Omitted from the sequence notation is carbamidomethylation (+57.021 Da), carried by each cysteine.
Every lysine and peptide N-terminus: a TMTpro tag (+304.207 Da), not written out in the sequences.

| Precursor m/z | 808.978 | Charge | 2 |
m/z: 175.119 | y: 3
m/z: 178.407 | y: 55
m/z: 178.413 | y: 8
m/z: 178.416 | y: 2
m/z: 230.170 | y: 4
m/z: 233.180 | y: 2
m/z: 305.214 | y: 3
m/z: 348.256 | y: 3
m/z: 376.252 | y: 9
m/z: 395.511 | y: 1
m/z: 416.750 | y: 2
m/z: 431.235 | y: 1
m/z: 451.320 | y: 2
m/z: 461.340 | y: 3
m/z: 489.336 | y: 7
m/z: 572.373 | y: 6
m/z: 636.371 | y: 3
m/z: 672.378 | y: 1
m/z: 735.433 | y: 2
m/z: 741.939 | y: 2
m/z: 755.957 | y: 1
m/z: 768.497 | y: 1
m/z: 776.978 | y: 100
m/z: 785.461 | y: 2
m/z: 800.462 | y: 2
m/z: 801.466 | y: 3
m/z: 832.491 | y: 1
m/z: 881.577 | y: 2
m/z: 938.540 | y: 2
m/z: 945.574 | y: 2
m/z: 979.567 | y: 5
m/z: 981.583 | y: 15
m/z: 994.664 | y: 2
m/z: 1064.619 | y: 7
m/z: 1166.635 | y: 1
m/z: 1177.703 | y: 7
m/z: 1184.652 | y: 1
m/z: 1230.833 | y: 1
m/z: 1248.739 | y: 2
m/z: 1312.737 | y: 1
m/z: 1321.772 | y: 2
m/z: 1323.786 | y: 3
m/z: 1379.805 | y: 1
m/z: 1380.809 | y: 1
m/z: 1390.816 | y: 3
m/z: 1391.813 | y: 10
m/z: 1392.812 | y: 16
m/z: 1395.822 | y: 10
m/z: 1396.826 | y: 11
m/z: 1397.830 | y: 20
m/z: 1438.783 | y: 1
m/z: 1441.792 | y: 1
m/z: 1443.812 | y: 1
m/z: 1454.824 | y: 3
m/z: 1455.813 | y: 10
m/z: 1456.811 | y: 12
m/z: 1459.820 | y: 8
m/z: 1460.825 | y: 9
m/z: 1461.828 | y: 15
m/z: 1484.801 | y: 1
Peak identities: p-CH4SO^2 at 776.978, y9 at 981.583, b1 at 376.252, y11-CH4SO at 1177.703, y10-CH4SO at 1064.619, b2 at 489.336, b3-CH4SO at 572.373, b3 at 636.371, a1 at 348.256, y1 at 175.119, tag ion at 305.214, a2 at 461.340, y7 at 785.461, b6 at 945.574, b7-CH4SO at 994.664, p-NH3^2 at 800.462, b6-CH4SO at 881.577, b5-CH4SO at 768.497, y6 at 672.378, b5 at 832.491, y4 at 431.235
Best candidate: ALM[+15.9949]PVLLQGQAR (0.90)
Modified residues: oxidation on M3; Formula: C65[13C]7H126N18[15N]2O19S; Backbone bonds with an ion: 7 of 11; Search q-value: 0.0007; Source protein: Phosphatidylserine lipase ABHD16A (ABHD16A, O95870); Protein positions: 232-243; Neutral mass: 1615.941 Da

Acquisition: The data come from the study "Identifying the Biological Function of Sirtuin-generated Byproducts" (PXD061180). The origin of the sample is Homo sapiens. The sample: strain: HCT116; material: cell lysate; extract: soluble fraction after 48-58 °C heat gradient; multiplexed treatments: water control, O-acetyl-ADP-ribose, ADP-ribose, nicotinamide, NAD, AMP (1 mM each). The proteins were cleaved with trypsin. Measured on Orbitrap Fusion Lumos (HCD).